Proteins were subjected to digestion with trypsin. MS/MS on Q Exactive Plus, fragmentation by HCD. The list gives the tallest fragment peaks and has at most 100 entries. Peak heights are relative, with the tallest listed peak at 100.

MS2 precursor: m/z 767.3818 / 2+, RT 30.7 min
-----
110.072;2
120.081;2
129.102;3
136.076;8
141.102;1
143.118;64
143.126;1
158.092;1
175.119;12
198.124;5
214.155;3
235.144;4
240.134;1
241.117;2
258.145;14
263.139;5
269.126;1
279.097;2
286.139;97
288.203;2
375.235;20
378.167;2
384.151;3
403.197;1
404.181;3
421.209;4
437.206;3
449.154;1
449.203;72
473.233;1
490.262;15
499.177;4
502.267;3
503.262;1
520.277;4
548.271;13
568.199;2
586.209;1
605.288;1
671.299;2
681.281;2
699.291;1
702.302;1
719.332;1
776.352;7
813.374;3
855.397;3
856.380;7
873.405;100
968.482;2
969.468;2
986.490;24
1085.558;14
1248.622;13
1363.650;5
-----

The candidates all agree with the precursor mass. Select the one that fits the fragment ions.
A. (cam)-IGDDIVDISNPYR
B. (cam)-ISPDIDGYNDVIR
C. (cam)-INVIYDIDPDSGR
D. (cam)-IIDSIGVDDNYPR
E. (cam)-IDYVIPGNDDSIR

Option E: (cam)-IDYVIPGNDDSIR. Looking at matched b and y ions, we get 2 for A, 4 for B, 2 for C, 2 for D and 16 for E.

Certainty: probable
Assigned peaks: {"136.076": "imm(Y)", "143.118": "a1", "158.092": "y1-NH3", "175.119": "y1", "235.144": "int. YV-CO", "258.145": "a2", "263.139": "int. YV", "269.126": "int. PGN", "279.097": "int. DY", "286.139": "b2", "288.203": "y2", "375.235": "y3", "378.167": "int. DYV", "384.151": "int. PGND", "421.209": "a3", "437.206": "y8 2+", "449.203": "b3", "473.233": "y4-NH3", "490.262": "y4", "499.177": "int. PGNDD", "520.277": "a4", "548.271": "b4", "586.209": "int. PGNDDS", "605.288": "y5", "702.302": "y6-NH3", "719.332": "y6", "776.352": "y7", "855.397": "y8-H2O", "856.380": "y8-NH3", "873.405": "y8", "968.482": "y9-H2O", "969.468": "y9-NH3", "986.490": "y9", "1085.558": "y10", "1248.622": "y11", "1363.650": "y12"}